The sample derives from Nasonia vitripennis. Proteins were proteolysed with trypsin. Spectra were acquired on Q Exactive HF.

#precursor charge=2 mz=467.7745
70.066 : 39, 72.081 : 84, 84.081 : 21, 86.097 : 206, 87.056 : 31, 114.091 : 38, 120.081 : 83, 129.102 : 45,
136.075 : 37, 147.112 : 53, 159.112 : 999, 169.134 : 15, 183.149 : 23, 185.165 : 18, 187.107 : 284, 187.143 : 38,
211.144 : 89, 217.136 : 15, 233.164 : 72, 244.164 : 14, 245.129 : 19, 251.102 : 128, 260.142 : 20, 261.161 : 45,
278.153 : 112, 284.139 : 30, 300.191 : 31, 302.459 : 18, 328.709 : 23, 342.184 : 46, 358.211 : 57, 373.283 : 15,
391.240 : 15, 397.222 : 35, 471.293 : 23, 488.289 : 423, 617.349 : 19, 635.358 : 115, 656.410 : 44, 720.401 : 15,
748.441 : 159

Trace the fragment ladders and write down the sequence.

The neutral mass is 933.534 Da for the 2+ precursor at m/z 467.7745.

y ladder (C-terminus first), start = water + proton (19.018):
y1 147.112: +128.094 = K
y2 278.153: +131.041 = M
y3 391.240: +113.087 = L/I
y4 488.289: +97.049 = P
y5 635.358: +147.069 = F
y6 748.441: +113.083 = L/I
From the final y ion to the full peptide (MH+): 186.10 = maybe S + V; order not shown

From the N-terminus, the b series, with one proton (1.007) as its origin:
b2 187.107: +186.100 = maybe S + V; order not shown
b3 300.191: +113.084 = L/I

That gives [186.100]LFPLMK; these steps do not settle the rest. Mass does not tell L from I, so L stands for either.

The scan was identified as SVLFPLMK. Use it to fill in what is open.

186.100 Da is SV, whose residues add up to 186.100.
The whole peptide comes to 933.536 Da, against 933.534 measured.

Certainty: 0.99
Assignments: imm P (70.066); imm V (72.081); imm K-NH3 (84.081); imm L/I (86.097); imm F (120.081); y1-H2O+ (129.102); y1+ (147.112); a2+ (159.112); int. PL-CO (183.149); b2+ (187.107); int. PL (211.144); int. LF-CO (233.164); int. FP (245.129); y2-H2O+ (260.142); int. LF (261.161); y2+ (278.153); b3+ (300.191); int. PLM (342.184); int. LFP (358.211); y3+ (391.240); int. LFPL (471.293); y4+ (488.289); y5+ (635.358); y6+ (748.441)